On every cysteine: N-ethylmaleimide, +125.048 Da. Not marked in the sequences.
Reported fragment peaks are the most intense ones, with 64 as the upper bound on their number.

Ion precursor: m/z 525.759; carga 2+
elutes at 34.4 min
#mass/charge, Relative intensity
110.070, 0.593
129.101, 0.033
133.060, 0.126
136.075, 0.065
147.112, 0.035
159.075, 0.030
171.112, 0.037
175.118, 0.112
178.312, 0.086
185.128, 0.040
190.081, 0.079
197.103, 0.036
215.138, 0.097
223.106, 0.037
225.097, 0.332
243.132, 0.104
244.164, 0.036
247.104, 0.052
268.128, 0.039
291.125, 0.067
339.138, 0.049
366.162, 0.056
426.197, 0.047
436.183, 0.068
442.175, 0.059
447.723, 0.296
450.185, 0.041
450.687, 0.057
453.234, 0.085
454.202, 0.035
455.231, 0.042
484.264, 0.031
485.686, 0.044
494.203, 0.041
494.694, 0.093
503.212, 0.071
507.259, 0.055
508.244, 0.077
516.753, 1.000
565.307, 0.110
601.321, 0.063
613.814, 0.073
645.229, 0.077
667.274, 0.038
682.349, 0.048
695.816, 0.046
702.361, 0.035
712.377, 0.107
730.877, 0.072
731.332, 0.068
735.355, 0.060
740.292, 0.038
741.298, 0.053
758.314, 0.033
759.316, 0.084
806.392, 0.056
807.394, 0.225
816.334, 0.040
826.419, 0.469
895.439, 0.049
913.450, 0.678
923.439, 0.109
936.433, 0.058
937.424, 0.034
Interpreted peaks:
| m/z | ion |
|---|---|
| 175.12 | y1 +R |
| 565.31 | y5 |
| 712.38 | y6 +F |
| 826.42 | y7 +N |
| 913.45 | y8 +S |
| 225.10 | b2 +HS |
| 339.14 | b3 +N |
| 895.44 | y8-H2O |
| 759.32 | b7-H2O |
| 197.10 | a2 |
| 516.75 | p-H2O++ |
| 110.07 | immonium H |
Peptide call: HSNFGSFVR
Certainty: fairly high
PTMs: none | Formula: C47H67N15O13 | Theoretical neutral mass: 1049.5043 Da | Explained intensity: 52% | Bonds covered: 5 of 8 | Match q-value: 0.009 | Precursor neutral mass: 1049.503 Da

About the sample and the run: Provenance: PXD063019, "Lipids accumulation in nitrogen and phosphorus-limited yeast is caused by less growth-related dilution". The study covers Yarrowia lipolytica and Rhodotorula toruloides. Sample conditions: strain: IFO0880; material: cells; method: label-free data-dependent acquisition, Orbitrap Fusion Lumos. The proteins underwent trypsin digestion. Which fragmentation method? HCD.